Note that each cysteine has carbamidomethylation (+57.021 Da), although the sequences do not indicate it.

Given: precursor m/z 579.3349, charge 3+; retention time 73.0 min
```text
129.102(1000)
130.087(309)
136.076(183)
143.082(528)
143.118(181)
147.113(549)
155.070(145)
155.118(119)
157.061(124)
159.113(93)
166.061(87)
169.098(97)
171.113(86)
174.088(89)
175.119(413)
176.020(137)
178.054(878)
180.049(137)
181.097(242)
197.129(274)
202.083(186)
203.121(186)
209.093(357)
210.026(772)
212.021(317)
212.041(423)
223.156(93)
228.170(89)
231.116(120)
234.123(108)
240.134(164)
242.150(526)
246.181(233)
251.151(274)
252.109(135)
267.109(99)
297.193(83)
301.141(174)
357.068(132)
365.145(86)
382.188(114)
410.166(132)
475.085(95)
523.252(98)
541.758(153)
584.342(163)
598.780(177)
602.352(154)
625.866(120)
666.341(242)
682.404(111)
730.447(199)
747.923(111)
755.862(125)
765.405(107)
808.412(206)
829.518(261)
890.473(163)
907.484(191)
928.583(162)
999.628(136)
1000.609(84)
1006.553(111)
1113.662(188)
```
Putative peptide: AAVMLHNAVVKNELVK
Match confidence: 99%
Modified residues: none | Mass error: +0.8 ppm | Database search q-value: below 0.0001 | Measured neutral mass: 1734.983 Da
Labelled peaks: 129.102 [y1-H2O] | 130.087 [y1-NH3] | 143.082 [b2] | 147.113 [y1] | 228.170 [y2-H2O] | 242.150 [b3] | 246.181 [y2] | 584.342 [y5-H2O] | 602.352 [y5] | 625.866 [y11 2+] | 682.404 [y12 2+] | 730.447 [y6] | 747.923 [y13 2+] | 808.412 [b8] | 829.518 [y7] | 907.484 [b9] | 928.583 [y8] | 999.628 [y9] | 1006.553 [b10] | 1113.662 [y10]

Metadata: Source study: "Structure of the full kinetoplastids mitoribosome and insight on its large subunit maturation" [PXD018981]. The study covers Leishmania tarentolae and Trypanosoma cruzi cruzi. The proteins had been digested by trypsin. Instrument: Q Exactive, HCD.